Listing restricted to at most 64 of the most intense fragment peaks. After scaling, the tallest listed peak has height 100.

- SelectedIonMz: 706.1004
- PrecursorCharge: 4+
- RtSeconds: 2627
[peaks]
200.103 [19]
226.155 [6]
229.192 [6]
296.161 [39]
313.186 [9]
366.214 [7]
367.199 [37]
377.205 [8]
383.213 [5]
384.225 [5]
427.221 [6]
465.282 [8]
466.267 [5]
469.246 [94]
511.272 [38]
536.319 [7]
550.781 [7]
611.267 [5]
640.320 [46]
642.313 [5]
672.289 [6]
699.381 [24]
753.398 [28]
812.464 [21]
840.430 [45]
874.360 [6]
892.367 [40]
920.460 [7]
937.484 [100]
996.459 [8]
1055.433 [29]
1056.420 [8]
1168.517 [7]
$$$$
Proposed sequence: QALAVAYLPKDEDSYGYPSLEGAHAR
Estimated probability: 90%
Modifications: none
Calculated monoisotopic mass: 2820.3719 Da
Precursor mass error: +0.2 ppm
Bonds covered: 11 of 25
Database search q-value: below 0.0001
What each peak is:
383.213 y3
511.272 y5
640.320 y6
753.398 y7
377.205 y7(2+)
840.430 y8
937.484 y9
469.246 y9(2+)
550.781 y10(2+)
996.459 y18(2+)
200.103 b2
313.186 b3
384.225 b4
920.460 y9-NH3
296.161 b3-NH3
366.214 b4-H2O
367.199 b4-NH3
465.282 b5-H2O
466.267 b5-NH3
536.319 b6-H2O
699.381 b7-H2O
812.464 b8-H2O
226.155 int. PK
427.221 int. PSLE

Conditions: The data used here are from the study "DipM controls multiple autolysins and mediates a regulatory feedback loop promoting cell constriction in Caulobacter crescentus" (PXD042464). Origin (species): Caulobacter vibrioides. Sample details: strain: NA1000 derivative; material: cells; extract: anti-FLAG co-immunoprecipitation after formaldehyde crosslinking. The sample was digested using trypsin. MS2 spectra: HCD, acquired on Q Exactive Plus.